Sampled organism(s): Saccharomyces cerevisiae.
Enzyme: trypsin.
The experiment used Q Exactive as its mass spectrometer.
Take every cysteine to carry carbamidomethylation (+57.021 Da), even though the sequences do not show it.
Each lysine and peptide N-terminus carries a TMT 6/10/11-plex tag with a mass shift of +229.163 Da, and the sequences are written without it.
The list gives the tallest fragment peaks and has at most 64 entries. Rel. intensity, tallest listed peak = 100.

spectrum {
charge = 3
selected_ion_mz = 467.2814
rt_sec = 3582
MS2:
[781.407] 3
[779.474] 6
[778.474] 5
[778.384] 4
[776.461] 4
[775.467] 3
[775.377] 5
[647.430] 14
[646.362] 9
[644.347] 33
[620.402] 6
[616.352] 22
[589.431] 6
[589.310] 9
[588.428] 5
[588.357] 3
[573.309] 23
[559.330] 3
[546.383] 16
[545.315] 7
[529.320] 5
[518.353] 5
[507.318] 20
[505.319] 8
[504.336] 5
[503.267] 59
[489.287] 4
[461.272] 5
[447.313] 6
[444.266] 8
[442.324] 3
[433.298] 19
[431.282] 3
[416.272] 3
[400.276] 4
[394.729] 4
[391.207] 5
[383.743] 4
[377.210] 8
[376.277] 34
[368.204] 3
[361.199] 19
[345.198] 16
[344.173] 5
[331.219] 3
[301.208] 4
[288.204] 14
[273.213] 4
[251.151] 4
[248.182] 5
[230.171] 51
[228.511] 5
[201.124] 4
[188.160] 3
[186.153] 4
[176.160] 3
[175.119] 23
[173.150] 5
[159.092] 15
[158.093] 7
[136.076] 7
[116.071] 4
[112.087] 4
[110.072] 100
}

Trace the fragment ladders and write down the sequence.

Precursor at m/z 467.2814 and 3+, hence neutral mass 1398.822 Da.

y series, read from the C-terminus, beginning at water plus a proton (19.018):
y1 376.277: +357.259 = K(+229.16)
y2 433.298: +57.021 = G
y3 546.383: +113.085 = L/I
y4 647.430: +101.047 = T
Step from the final y ion to the whole peptide (MH+): 752.40 = an unresolved gap

We read the b series from the N-terminus, starting from a proton (1.007):
b1 331.219: +330.212 = T with the terminal +229.16
b3 503.267: +172.048 = a gap, perhaps D + G
b4 616.352: +113.085 = L/I

The complement of y 647.430 lies 137.05 from b 616.352: H

Putting the steps together: T[gap 172.048]LHTLGK. This is not a full sequence. I and L are not distinguished.

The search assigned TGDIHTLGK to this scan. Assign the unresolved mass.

GD accounts for the 172.048 gap (calc. 172.048).
The whole peptide comes to 1398.824 Da, against 1398.822 measured.

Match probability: 99%
Ion assignments: 110.072 = Imm-H; 230.171 = tag ion; 251.151 = internal IH; 331.219 = b1; 368.204 = b5-H2O 2+; 376.277 = y1; 377.210 = b5 2+; 383.743 = y5-H2O 2+; 416.272 = y2-NH3; 433.298 = y2; 503.267 = b3; 546.383 = y3; 588.357 = a4; 616.352 = b4; 647.430 = y4